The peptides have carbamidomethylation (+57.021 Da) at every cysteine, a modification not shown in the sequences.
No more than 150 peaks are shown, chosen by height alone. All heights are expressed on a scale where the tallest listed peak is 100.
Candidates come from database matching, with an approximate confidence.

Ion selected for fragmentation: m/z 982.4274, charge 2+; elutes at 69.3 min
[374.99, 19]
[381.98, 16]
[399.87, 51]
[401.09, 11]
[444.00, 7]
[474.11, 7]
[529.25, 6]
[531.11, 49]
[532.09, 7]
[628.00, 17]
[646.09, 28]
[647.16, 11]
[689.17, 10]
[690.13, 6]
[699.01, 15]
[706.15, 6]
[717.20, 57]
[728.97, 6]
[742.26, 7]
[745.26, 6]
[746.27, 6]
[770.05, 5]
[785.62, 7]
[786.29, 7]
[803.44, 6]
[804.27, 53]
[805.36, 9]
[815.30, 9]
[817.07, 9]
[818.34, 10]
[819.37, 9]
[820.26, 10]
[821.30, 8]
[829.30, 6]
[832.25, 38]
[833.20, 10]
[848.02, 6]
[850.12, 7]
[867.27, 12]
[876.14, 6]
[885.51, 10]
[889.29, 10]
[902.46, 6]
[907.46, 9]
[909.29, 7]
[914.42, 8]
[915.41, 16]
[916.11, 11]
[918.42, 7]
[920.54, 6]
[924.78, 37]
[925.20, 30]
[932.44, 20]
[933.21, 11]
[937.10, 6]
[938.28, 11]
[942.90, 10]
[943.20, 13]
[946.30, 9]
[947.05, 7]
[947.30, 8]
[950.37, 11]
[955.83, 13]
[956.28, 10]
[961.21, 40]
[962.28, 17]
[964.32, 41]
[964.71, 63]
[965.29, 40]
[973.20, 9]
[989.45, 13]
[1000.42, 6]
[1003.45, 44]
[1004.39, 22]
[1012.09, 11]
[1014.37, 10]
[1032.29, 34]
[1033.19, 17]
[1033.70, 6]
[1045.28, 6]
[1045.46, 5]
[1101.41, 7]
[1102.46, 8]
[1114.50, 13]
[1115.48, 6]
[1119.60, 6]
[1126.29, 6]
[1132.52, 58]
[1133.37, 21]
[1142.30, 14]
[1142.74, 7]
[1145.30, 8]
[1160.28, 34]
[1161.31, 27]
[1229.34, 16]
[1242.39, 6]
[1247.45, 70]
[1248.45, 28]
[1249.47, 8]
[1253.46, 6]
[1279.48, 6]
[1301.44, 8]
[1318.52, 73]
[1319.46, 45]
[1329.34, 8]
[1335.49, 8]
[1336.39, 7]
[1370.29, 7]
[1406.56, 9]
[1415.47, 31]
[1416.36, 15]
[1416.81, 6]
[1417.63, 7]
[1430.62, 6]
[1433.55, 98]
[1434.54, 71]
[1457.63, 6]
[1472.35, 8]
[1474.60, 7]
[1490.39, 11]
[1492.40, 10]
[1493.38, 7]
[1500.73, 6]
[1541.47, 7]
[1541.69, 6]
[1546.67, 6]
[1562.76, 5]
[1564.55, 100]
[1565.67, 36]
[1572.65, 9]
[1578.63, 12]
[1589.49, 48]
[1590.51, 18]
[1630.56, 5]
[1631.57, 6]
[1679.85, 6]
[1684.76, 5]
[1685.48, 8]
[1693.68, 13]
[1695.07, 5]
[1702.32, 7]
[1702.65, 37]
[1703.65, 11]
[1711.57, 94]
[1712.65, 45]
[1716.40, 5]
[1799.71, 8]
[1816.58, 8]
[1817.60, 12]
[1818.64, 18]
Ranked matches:
1. DHFMDADEAQSWGVIDK | very high, 99%
Chemical formula: C85H122N22O30S; Calculated monoisotopic mass: 1962.8418 Da; Cleavages seen: 14 of 16; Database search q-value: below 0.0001; Measured neutral mass: 1962.840 Da; Residues the ladder does not order: S11-G13
Peak assignments:
374.99  y3
381.98  b3-H2O
474.11  y4
531.11  b4
532.09  b4 isotope
646.09  b5
647.16  b5 isotope
689.17  a6
717.20  b6 or y6
786.29  y7-H2O
804.27  y7
805.36  y7 isotope
832.25  b7
833.20  b7 isotope
914.42  y8-H2O
924.78  y16^2+
932.44  y8
943.20  b8-H2O
961.21  b8
962.28  b8 isotope
973.20  precursor-H2O^2+
1003.45  y9
1004.39  y9 isotope
1032.29  b9
1033.19  b9 isotope
1132.52  y10
1133.37  y10 isotope
1142.30  b10-H2O
1160.28  b10
1161.31  b10 isotope
1229.34  b11-H2O
1247.45  y11
1248.45  y11 isotope
1301.44  y12-NH3
1318.52  y12
1319.46  y12 isotope
1415.47  b12-H2O
1416.36  b12-H2O isotope
1433.55  y13
1434.54  y13 isotope
1490.39  b13
1546.67  y14-H2O
1564.55  y14
1565.67  y14 isotope
1589.49  b14
1590.51  b14 isotope
1693.68  y15-H2O
1702.65  b15
1703.65  b15 isotope
1711.57  y15
1712.65  y15 isotope
1799.71  b16-H2O
1817.60  b16

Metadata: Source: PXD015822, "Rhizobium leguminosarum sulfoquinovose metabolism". Organism of origin: Rhizobium cf. leguminosarum. Recorded for this sample: material: whole cell lysate; treatment: sulfoquinovose. Cleavage enzyme: trypsin. The mass spectrometer used was LTQ Orbitrap Elite, with CID as the fragmentation method. Fragment tolerance: 0.5 m/z.